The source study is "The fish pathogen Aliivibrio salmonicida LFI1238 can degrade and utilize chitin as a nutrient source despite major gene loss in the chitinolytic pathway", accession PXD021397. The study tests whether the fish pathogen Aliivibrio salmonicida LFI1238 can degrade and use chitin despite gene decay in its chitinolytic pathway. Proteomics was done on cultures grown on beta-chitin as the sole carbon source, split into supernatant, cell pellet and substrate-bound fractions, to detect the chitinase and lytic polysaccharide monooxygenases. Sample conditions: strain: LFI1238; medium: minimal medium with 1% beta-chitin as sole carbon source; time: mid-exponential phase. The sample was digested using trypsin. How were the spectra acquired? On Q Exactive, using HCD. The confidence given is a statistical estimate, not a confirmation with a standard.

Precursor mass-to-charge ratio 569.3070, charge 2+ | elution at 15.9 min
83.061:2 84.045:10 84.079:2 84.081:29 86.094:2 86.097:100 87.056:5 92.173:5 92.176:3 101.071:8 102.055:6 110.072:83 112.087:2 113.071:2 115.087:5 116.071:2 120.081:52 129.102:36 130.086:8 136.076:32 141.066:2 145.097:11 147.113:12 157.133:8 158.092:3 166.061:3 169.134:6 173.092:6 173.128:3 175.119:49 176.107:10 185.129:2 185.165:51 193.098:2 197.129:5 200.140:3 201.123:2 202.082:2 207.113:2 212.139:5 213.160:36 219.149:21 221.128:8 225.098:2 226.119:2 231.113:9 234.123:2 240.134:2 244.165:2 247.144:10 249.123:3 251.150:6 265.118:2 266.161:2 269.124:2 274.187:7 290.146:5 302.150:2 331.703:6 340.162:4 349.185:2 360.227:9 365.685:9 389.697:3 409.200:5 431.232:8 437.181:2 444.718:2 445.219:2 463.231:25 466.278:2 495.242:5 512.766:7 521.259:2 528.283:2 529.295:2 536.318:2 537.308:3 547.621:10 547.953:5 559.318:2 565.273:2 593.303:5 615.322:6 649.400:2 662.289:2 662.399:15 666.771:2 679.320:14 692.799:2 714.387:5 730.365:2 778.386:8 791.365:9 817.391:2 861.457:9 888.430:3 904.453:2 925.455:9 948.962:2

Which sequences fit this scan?
IVFVNKM(+15.99)DR
Est. probability: 0.99

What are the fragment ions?
- y1 +R, 175.119
- y2 +D, 290.146
- y3 +M(+15.99), 437.181
- y4 +K, 565.273
- y5 +N, 679.320
- y5²⁺, 340.162
- y6 +V, 778.386
- y6²⁺, 389.697
- y7 +F, 925.455
- y7²⁺, 463.231
- y8²⁺ +V, 512.766
- b2 +IV, 213.160
- b3 +F, 360.227
- y1-NH3, 158.092
- y5-CH4SO, 615.322
- y5-NH3, 662.289
- y6-CH4SO, 714.387
- y7-CH4SO, 861.457
- y7-CH4SO²⁺, 431.232
- a2, 185.165
- prec-CH4SO²⁺, 537.308
- VF-CO internal, 219.149
- VF internal, 247.144
- imm. K-NH3, 84.081
- imm. L/I, 86.097
- imm. N, 87.056
- imm. R-NH3, 112.087
- imm. F, 120.081
Probably mixed in: LRDQYDIHPVYKR [z=3] - y3 466.278, y5 662.399, b6 791.365, b7 904.453